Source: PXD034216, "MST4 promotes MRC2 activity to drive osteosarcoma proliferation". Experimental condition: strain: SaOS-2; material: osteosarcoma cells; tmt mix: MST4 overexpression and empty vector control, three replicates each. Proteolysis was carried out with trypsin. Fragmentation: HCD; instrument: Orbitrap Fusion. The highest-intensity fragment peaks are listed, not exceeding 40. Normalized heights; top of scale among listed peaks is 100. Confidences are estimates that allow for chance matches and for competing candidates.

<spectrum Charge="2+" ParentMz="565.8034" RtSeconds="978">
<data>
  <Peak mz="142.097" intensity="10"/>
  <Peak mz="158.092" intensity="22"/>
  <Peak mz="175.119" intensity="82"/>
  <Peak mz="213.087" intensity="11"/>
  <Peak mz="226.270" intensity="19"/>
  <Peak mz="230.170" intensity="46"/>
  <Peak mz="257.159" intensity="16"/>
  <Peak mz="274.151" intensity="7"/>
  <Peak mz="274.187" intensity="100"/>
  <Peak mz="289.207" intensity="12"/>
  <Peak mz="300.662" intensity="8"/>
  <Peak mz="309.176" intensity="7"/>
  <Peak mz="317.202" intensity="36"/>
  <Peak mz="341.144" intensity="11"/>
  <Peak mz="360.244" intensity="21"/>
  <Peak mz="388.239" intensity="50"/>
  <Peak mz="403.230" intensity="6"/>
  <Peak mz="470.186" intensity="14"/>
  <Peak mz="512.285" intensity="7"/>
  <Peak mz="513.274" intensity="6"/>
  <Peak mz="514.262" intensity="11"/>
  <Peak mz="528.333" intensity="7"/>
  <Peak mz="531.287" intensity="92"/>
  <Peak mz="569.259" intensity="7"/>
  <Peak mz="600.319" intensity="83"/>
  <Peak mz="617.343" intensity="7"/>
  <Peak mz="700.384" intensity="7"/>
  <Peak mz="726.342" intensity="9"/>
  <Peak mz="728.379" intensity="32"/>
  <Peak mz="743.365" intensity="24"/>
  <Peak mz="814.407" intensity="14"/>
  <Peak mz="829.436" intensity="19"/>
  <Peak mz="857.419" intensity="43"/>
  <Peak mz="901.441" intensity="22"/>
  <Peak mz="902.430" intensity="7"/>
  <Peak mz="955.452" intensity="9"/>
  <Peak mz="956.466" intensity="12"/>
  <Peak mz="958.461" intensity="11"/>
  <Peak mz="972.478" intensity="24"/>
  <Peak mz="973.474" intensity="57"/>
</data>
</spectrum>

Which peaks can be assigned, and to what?
- y1, 175.12
- y2, 274.19
- y3, 403.23
- y4, 531.29
- y6, 743.37
- y7, 814.41
- b1, 317.20
- b2, 388.24
- b4, 600.32
- b5, 728.38
- b6, 857.42
- y1-NH3, 158.09
- y2-NH3, 257.16
- y4-H2O, 513.27
- y4-NH3, 514.26
- y6-NH3, 726.34
- a1, 289.21
- a2, 360.24
- a5, 700.38
- PD internal, 213.09
- PDQ internal, 341.14
- PDQE internal, 470.19
- PDQEV internal, 569.26
- whole tag, 230.17

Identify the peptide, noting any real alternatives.
1. [TMT6plex]-SAPDQEVR, probability 99%

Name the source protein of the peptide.
ADP-ribosylation factor-like protein 3 (ARL3, P36405), residues 12 to 19.

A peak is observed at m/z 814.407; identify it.
The ion y7 gives the peak at m/z 814.407; it corresponds to the last 7 residues (APDQEVR), charge 1+.

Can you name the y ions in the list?
y1, y2, y3, y4, y6 and y7.

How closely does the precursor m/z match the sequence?
The calculated value is m/z 565.8038, and the resulting error is -0.7 ppm.